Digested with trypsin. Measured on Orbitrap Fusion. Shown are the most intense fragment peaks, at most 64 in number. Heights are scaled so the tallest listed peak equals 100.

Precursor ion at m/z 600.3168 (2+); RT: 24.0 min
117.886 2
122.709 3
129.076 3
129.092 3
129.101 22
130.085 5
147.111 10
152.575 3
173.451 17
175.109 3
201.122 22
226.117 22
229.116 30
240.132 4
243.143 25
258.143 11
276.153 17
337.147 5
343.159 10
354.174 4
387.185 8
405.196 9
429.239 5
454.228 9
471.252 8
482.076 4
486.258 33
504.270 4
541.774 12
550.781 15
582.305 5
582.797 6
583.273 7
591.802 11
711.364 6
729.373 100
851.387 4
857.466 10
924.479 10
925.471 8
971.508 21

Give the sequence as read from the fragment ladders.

Neutral precursor mass: 1198.619 Da, from m/z 600.3168 at charge 2+.

The y series is read from the C-terminus and starts from water plus a proton (19.018):
y1 147.111: +128.093 = K
y2 276.153: +129.042 = E
y3 405.196: +129.043 = E
y4 504.270: +99.074 = V
y6 729.373: +225.103 = a gap that fits P + Q (order open)
y7 857.466: +128.093 = K
y8 971.508: +114.042 = N
What is left from the last y ion to MH+: 228.12 = a gap that fits D + L/I, or E + V (order open)

Stepping through the b ions from the N-terminus, beginning from a proton (1.007):
b2 229.116: +228.109 = a gap that fits D + L/I, or E + V, or M + P (order open)
b3 343.159: +114.043 = N
b4 471.252: +128.093 = K
b? 924.479: +453.227 = a stretch of undetermined residues
The whole peptide (MH+ - H2O) lies 257.14 above the last b ion, matching a gap that fits E + K, or R + T (order open)

Sequence with mass gaps: (228.109 Da)NK(225.103 Da)VEEK.

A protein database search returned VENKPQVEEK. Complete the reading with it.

The gap of 228.109 is VE, calculated 228.111.
The gap of 225.103 is PQ, calculated 225.111.
The whole peptide comes to 1198.619 Da, against 1198.619 measured.

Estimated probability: 99%
Peak identities: y1+ +K 147.111, y2+ +E 276.153, y3+ +E 405.196, y4+ +V 504.270, y6+ +PQ 729.373, y7+ +K 857.466, y7++ 429.239, y8+ +N 971.508, y8++ 486.258, y9++ +E 550.781, b2+ +VE 229.116, b3+ +N 343.159, b4+ +K 471.252, b8+ 924.479, y1-H2O+ 129.101, y1-NH3+ 130.085, y2-H2O+ 258.143, y3-H2O+ 387.185, y6-H2O+ 711.364, y9-H2O++ 541.774, b4-NH3+ 454.228, a2+ 201.122, prec-NH3++ 591.802, internal PQ 226.117, internal NK 243.143, internal PQVEE 583.273